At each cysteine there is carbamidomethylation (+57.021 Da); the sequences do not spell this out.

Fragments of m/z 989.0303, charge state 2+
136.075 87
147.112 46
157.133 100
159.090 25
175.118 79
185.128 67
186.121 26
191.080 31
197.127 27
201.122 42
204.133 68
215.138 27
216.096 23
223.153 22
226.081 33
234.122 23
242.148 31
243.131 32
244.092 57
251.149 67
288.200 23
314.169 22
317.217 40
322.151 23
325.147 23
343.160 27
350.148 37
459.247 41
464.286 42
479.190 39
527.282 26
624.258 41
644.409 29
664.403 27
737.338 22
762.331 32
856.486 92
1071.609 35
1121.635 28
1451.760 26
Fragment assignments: 147.112 (y1 +K) | 204.133 (y2 +G) | 317.217 (y3 +L) | 464.286 (y4 +F) | 664.403 (y6 +SL) | 185.128 (b2 +AI) | 314.169 (b3 +E) | 527.282 (b5 +NV) | 186.121 (y2-H2O) | 157.133 (a2) | 325.147 (int ENV-H2O) | 343.160 (int ENV)
Likeliest peptide: AIENVDTLTNLESLFLGK, probability 99%
Elemental formula: C88H145N21O30 | Mass error: -0.3 ppm | Matched intensity: 32% | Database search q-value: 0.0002 | Measured neutral mass: 1976.046 Da | Stretches of unproven order: A1-I2, N4-V5, D6-E12, S13-L14

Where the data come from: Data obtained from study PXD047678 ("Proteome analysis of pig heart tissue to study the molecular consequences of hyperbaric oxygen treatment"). The sample analysed here came from Sus scrofa domesticus. Heart tissue minced, Triton X-100 extraction into pellet (myofilaments) and supernatant, SDS solubilisation, FASP digestion, C18/SCX stage-tip fractionation; nanoLC-MS/MS on Q Exactive, C18 column, data-dependent acquisition, positive mode. Sample details: material: heart tissue (left ventricle); treatment: control (normobaric ventilation); extract: Triton X-100 insoluble pellet (myofilaments). The protease used was trypsin. MS2 spectra: HCD, acquired on Q Exactive.